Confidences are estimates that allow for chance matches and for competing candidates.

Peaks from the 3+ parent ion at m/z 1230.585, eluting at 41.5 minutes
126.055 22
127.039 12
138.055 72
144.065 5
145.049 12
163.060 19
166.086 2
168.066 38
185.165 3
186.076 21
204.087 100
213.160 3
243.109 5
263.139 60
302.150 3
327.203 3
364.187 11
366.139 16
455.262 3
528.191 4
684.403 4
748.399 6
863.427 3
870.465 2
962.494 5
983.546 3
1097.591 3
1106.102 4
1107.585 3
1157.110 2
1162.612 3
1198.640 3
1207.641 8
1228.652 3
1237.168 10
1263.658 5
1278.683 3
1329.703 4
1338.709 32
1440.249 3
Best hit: VINQKTGEIN[Glycan:HexNAc2Hex5]ITSIVDREVTPF
Confidence: 90%
PTMs: an N-glycan of composition HexNAc2Hex5 on N10; Molecular formula: C155H257N31O71; Monoisotopic mass: 3688.7453 Da; Matched intensity: 82%; Backbone bonds with an ion: 15 of 21; Source protein: Desmoglein-1 (DSG1, Q02413); Position in protein: 101-122; Organism: Homo sapiens; Observed mass: 3688.733 Da
Marked peaks: HexNAc oxonium 204.09 | HexNAc fragment oxonium 138.06 | y2 263.14 | HexNAc-2H2O oxonium 168.07 | Y1(2+) 1338.71 | HexNAc-H2O oxonium 186.08 | HexHexNAc oxonium 366.14 | y3 364.19 | Y0(2+) 1237.17 | y6 748.40 | y8 962.49 | HexNAc fragment oxonium 144.07 | y11 1263.66 | NQ internal 243.11 | Hex2HexNAc oxonium 528.19 | b20(2+) 1106.10 | b6 684.40 | b10 1097.59 | a2 185.17 | Y2(2+) 1440.25 | y10 1162.61 | y7 863.43 | b2 213.16 | b4 455.26 | b3 327.20 | b9 983.55 | y1 166.09 | b8 870.47

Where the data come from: The sample comes from Macrostomum lignano. Experimental condition: strain: DV1; material: adhesive footprints. Proteolysis: chymotrypsin. Run on Q Exactive, fragmented with HCD.